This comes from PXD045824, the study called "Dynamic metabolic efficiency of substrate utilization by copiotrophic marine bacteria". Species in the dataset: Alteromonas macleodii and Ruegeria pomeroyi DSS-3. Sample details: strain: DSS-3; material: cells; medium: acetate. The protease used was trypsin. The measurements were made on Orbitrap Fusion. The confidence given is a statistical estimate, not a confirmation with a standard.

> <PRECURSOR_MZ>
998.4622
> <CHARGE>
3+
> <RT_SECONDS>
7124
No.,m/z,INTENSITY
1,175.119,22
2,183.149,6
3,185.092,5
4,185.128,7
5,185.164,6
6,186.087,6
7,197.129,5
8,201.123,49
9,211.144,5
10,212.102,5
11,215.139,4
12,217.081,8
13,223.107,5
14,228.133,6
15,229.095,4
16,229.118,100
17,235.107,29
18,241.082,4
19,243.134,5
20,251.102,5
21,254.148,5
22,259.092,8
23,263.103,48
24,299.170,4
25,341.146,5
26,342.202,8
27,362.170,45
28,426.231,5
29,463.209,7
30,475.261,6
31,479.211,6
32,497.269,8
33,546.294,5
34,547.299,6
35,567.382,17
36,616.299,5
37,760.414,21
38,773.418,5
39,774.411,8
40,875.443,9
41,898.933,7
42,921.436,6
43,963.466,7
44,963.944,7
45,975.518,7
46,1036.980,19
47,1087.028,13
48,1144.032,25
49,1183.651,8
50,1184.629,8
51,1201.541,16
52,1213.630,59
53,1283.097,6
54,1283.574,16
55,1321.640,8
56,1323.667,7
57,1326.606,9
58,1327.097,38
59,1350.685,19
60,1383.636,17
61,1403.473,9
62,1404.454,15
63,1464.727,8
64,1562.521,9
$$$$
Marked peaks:
- y1, 175.119
- y4, 463.209
- y7, 760.414
- y8, 875.443
- y12, 1213.630
- y13, 1350.685
- y14, 1464.727
- y17^2+, 898.933
- y18^2+, 963.466
- y19^2+, 1036.980
- y21^2+, 1144.032
- y22^2+, 1201.541
- y23^2+, 1283.097
- y24^2+, 1326.606
- b2, 229.118
- b3, 342.202
- b8, 921.436
- a2, 201.123
- internal LA, 185.128
- internal EI-28, 215.139
- internal SY-28, 223.107
- internal EI, 243.134
- internal SY, 251.102
- internal DVF, 362.170
- internal ISYD, 479.211
Peptide: VEISYDDVFEAC[+57.0215]TNHPAAVDLLAGAC[+57.0215]R
Posterior probability: 0.99
Chemical formula: C128H197N35O44S2 | Theoretical neutral mass: 2992.3695 Da | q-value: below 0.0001 | Protein's organism: Ruegeria pomeroyi | Neutral mass: 2992.365 Da | Order not fixed by the main ion series: V1-E2, D7-V8, A11-T13, P16-V19, L21-A23, G24-C26